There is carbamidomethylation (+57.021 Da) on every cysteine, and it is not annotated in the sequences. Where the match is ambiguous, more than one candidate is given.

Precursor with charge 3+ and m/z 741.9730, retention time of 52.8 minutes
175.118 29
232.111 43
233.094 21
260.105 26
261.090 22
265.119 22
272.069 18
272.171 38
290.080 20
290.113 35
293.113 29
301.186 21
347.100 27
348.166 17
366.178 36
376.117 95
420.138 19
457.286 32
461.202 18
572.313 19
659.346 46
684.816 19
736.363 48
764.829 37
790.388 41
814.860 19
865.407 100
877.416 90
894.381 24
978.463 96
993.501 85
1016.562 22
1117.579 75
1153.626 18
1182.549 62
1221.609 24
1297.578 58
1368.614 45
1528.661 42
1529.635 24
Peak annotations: 301.186 is y3 +PGK, 457.286 is y4 +R, 572.313 is y5 +D, 659.346 is y6 +S, 790.388 is y7 +M, 877.416 is y8 +S, 978.463 is y9 +T, 1182.549 is y11 +GF, 1297.578 is y12 +D, 1368.614 is y13 +A, 684.816 is y13++, 1528.661 is y14 +C, 764.829 is y14++, 894.381 is y16++ +CV, 290.113 is b3-H2O, 232.111 is internal CV-CO, 260.105 is internal CV, 265.119 is internal YE-CO, 272.069 is internal EC-H2O, 290.080 is internal EC, 293.113 is internal YE, 347.100 is internal CAD, 420.138 is internal CVC
Sequence: GSYECVCADGFTSMSDRPGK [99%]
Elemental formula: C90H138N26O34S3
Theoretical neutral mass: 2222.9031 Da
Share of listed intensity explained: 56%
Bond coverage: 12 of 19
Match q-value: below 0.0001
From protein: Low-density lipoprotein receptor-related protein 2 (LRP2, P98164)
Position in protein: 4026-4045
Organism: Homo sapiens
Order not fixed by the main ion series: G1-E4, C5-V6, G10-F11, P18-K20
Probably mixed in: MEDIKESIETMR [z=2] - 175.118 is y1, 261.090 is b2, 376.117 is b3, 736.363 is y6, 865.407 is y7, 993.501 is y8, 1221.609 is y10

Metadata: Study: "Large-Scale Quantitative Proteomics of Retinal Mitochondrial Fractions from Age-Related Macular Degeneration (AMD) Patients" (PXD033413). organism=Homo sapiens. Conditions of this sample: material: retinal pigment epithelium, organelle-enriched fraction; clinical group: early AMD (Minnesota Grading System stage 2). The enzyme used for digestion was trypsin. The instrument in this experiment was Orbitrap Fusion Lumos.